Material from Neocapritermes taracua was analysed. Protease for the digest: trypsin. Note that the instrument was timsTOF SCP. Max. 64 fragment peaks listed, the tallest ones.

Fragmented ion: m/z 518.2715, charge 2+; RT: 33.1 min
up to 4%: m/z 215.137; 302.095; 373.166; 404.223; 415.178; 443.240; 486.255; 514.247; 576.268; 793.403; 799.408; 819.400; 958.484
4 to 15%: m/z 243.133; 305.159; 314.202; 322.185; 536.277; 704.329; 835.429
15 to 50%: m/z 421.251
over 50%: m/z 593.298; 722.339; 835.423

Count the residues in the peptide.
The peptide has 9 residues.

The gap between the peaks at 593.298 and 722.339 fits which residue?
Peak-to-peak difference 129.041; matches glutamate (E), residue mass 129.043.

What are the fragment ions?
- LE-28 internal, 215.137
- LE internal, 243.133
- EGD internal, 302.095
- y(2)-17, 305.159
- b(3), 314.202
- y(2), 322.185
- y(3)-17, 404.223
- LEGD internal, 415.178
- y(3), 421.251
- b(4), 443.240
- y(4), 536.277
- y(5)-17, 576.268
- y(5), 593.298
- y(6)-18, 704.329
- y(6), 722.339
- y(7), 835.429

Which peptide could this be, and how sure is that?
SILEGDVFR [very high, 99%]

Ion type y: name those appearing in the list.
y2, y3, y4, y5, y6 and y7.